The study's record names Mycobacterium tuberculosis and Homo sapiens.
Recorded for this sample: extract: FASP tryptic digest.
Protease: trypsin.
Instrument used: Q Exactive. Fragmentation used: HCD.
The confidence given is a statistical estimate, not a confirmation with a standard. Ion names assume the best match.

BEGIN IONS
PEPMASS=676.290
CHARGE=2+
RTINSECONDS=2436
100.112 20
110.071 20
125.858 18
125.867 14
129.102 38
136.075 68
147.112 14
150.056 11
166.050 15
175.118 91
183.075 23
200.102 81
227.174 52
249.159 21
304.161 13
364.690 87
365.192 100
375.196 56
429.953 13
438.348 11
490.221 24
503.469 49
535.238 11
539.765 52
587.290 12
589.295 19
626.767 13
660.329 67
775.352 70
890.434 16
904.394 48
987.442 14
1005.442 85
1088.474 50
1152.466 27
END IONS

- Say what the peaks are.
  y1 (175.118) | y2 (304.161) | y3 (375.196) | y4 (490.221) | y5 (589.295) | y6 (660.329) | y7 (775.352) | y8 (904.394) | y9 (1005.442) | y10 (1152.466) | b2 (200.102) | y9-H2O (987.442) | y10-CH4SO (1088.474) | b2-NH3 (183.075)

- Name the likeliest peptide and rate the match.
  1. AQM(+15.99)TEDAVDAER: near certain, 99%

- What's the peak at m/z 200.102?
  The peak at m/z 200.102 is assigned to b2, which represents the first 2 residues (AQ), charge 1+.